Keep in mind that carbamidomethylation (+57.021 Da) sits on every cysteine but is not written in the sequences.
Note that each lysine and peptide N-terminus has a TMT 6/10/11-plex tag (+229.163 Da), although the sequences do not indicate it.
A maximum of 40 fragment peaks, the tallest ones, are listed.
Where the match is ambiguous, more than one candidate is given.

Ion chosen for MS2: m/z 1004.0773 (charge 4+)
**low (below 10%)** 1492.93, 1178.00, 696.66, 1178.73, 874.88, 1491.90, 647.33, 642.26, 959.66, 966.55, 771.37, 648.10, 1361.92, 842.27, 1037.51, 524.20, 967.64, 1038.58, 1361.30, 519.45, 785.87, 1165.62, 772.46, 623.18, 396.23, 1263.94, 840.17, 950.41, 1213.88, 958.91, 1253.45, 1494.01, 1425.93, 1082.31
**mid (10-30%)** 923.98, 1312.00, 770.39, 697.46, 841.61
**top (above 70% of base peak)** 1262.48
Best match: QNAVQPVAQQVVPAPVAAVAPAPAPAAPVAPAGRPPRPR
P(correct): 90%
Mods: only the fixed ones; Calculated mass: 4012.2802 Da; Bond coverage: 9 of 38; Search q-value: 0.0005; From protein: Ribonucleases P/MRP protein subunit RPP25 (PAPYR_6540, A0ABQ8UJH5); Position in protein: 162-200; Precursor neutral mass: 4012.280 Da; Order not shown by the fragments: Q1-V4, P6-V7, P13-A14, P15-A20, P21-R39
Annotated peaks: 642.26 b4, 647.33 b10²⁺, 770.39 b5, 771.37 b5+i, 841.61 y27³⁺, 923.98 y19²⁺, 966.55 b7, 967.64 b7+i, 1037.51 b8, 1165.62 b9, 1178.00 y25²⁺, 1492.93 y15-NH3, 1494.01 y15-NH3+i

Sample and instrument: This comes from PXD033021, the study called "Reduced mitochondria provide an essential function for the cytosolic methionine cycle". Species sampled: Paratrimastix pyriformis. Conditions of this sample: material: cells; tmt channels: differential centrifugation subcellular fractions (LOPIT). Protease for the digest: trypsin. MS2 spectra: CID, acquired on Orbitrap Fusion. Fragments were measured at unit resolution, so match them within 0.5 m/z.